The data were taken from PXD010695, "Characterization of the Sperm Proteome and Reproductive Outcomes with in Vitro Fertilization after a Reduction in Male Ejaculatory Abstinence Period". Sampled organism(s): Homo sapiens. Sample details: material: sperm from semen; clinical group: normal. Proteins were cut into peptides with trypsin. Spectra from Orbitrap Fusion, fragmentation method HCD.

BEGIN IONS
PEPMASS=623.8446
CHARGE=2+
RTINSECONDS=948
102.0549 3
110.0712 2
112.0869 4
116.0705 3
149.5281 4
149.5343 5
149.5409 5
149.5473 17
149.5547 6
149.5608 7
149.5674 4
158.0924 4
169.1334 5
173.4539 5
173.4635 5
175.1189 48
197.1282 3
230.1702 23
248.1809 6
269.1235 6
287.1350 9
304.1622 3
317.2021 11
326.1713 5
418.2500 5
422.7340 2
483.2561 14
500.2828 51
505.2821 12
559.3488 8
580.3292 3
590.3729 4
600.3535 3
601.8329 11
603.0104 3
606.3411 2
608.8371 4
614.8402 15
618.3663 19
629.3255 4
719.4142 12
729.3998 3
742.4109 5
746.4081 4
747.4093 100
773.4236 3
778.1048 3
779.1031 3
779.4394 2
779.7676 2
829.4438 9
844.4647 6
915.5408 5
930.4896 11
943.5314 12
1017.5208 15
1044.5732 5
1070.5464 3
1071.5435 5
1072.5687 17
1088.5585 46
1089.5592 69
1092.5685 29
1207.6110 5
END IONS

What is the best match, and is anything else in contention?
(+229.16)-STSLEPVER (prob. 0.99)

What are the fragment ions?
* 175.1189 = y1
* 304.1622 = y2
* 500.2828 = y4
* 629.3255 = y5
* 742.4109 = y6
* 829.4438 = y7
* 930.4896 = y8
* 317.2021 = b1
* 418.2500 = b2
* 505.2821 = b3
* 618.3663 = b4
* 747.4093 = b5
* 844.4647 = b6
* 943.5314 = b7
* 1072.5687 = b8
* 158.0924 = y1-NH3
* 287.1350 = y2-NH3
* 483.2561 = y4-NH3
* 600.3535 = b4-H2O
* 729.3998 = b5-H2O
* 590.3729 = a4
* 719.4142 = a5
* 915.5408 = a7
* 1044.5732 = a8
* 614.8402 = p-H2O++
* 169.1334 = int(PV-CO)
* 197.1282 = int(PV)
* 326.1713 = int(EPV)
* 102.0549 = Imm-E
* 112.0869 = Imm-R-NH3
* 230.1702 = whole tag

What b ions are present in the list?
b1, b2, b3, b4, b5, b6, b7 and b8.

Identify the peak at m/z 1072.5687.
m/z: 1072.5687 | Ion: b8 | Description: the first 8 residues (STSLEPVE), charge 1+

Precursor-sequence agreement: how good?
The calculated m/z comes out at 623.8457, for an error of -1.7 ppm.

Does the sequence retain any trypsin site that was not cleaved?
None.